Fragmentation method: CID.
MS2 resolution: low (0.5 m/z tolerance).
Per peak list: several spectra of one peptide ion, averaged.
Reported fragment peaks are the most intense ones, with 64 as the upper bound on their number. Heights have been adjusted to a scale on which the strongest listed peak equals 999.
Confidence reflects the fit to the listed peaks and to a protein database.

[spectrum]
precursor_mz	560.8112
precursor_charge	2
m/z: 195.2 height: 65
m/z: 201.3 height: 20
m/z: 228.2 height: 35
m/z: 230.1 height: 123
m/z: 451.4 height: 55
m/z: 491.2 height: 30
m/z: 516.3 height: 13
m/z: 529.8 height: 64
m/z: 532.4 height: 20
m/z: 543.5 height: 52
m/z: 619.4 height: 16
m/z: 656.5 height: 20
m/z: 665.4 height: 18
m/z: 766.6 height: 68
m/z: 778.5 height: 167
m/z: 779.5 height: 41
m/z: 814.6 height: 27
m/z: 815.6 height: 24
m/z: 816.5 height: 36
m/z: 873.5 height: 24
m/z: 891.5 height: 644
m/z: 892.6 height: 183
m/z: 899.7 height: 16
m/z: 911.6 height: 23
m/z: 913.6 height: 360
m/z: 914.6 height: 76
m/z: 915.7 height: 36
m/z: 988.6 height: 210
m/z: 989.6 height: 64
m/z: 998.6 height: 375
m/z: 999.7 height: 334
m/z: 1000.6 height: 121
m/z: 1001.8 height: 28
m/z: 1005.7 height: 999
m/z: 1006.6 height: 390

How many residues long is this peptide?
Residue count: 8.

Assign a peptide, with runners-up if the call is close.
(+304.21)-EGSSLLNP
Estimated probability: 99%
Alternatives: none close

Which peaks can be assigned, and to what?
b7 1005.7, b6 891.5, b7 isotope 1006.6, b7-NH3 988.6, b6 isotope 892.6, b5 778.5, y2 230.1, b7-NH3 isotope 989.6, y5 543.5, b5 isotope 779.5, b2 491.2, b6-H2O 873.5, b4 665.4